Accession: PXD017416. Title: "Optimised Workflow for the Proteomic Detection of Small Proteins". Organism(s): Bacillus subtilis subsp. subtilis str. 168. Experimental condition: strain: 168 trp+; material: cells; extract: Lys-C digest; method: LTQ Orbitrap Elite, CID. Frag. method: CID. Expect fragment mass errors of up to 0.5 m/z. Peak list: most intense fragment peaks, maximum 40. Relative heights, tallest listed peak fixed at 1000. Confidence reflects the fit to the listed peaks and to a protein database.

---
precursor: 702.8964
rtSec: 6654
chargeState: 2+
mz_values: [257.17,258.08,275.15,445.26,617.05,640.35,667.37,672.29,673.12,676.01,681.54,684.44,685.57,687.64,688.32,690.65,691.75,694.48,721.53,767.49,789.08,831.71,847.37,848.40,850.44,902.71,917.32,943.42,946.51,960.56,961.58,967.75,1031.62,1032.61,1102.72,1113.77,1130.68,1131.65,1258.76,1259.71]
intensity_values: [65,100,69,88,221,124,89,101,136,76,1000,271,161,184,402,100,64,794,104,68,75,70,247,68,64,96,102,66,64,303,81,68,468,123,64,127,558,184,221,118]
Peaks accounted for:
275.15	y2
445.26	y4
721.53	y6
850.44	y7
617.05	y10^2+
684.44	b5
847.37	b6
960.56	b7
1031.62	b8
1130.68	b9
1258.76	b10
257.17	y2-H2O
946.51	y8-NH3
667.37	b5-NH3
943.42	b7-NH3
1102.72	a9
848.40	b6 iso1
961.58	b7 iso1
1032.61	b8 iso1
1131.65	b9 iso1
1259.71	b10 iso1
Interpretation: (+43.01)-ERILEYLAVQK (0.75); alternatively anything else (0.25)
Precursor neutral mass: 1403.778 Da